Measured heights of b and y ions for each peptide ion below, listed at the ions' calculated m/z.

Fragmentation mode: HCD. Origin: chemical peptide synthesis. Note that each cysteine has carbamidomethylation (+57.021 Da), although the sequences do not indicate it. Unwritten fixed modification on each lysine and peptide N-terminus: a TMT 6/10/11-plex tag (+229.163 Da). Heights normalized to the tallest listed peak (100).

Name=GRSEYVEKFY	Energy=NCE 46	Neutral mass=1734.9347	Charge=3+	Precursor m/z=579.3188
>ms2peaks
[182.081,18] y1 / [222.150,32] b2++ / [265.666,10] b3++ / [287.192,15] b1 / [329.150,12] y2
[330.187,100] b4++ / [411.719,38] b5++ / [443.293,15] b2 / [461.253,32] b6++ / [525.775,65] b7++
[530.325,12] b3 / [659.367,45] b4 / [686.407,52] y3 / [815.450,40] y4 / [822.431,45] b5
[914.518,15] y5 / [921.499,18] b6 / [1050.542,80] b7 / [1077.582,8] y6
$$$$

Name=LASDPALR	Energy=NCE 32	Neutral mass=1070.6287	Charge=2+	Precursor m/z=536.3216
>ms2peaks
[175.119,20] y1 / [343.254,6] b1 / [414.291,3] b2 / [456.293,100] y4 / [501.323,2] b3
[616.350,91] b4 / [658.352,1] y6 / [729.389,4] y7 / [784.440,10] b6 / [897.524,4] b7
$$$$

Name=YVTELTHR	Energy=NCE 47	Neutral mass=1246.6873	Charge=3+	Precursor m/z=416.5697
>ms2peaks
[156.593,6] y2++ / [175.119,51] y1 / [312.178,14] y2 / [393.234,100] b1 / [413.226,22] y3
[492.302,29] b2 / [526.310,11] y4 / [593.350,12] b3 / [655.352,2] y5
$$$$

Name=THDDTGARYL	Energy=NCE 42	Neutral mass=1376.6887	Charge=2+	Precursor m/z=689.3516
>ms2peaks
[295.165,14] y2 / [331.218,38] b1 / [400.193,10] b5++ / [428.704,30] b6++ / [451.266,7] y3
[464.222,5] b7++ / [468.277,15] b2 / [524.246,6] y9++ / [542.273,17] b8++ / [579.325,9] y5
[583.304,39] b3 / [623.804,5] b9++ / [680.373,100] y6 / [698.331,56] b4 / [795.400,46] y7
[799.378,7] b5 / [856.400,11] b6 / [910.427,21] y8 / [927.437,10] b7 / [1047.485,15] y9
$$$$

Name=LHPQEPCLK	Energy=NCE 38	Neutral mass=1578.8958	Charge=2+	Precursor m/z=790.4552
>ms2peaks
[343.254,77] b1 / [376.276,40] y1 / [480.313,69] b2 / [489.360,14] y2 / [619.332,4] y8++
[649.390,9] y3 / [705.424,8] b4 / [746.443,100] y4 / [834.467,16] b5 / [875.486,22] y5
[1003.544,10] y6 / [1100.597,64] y7 / [1237.656,5] y8
$$$$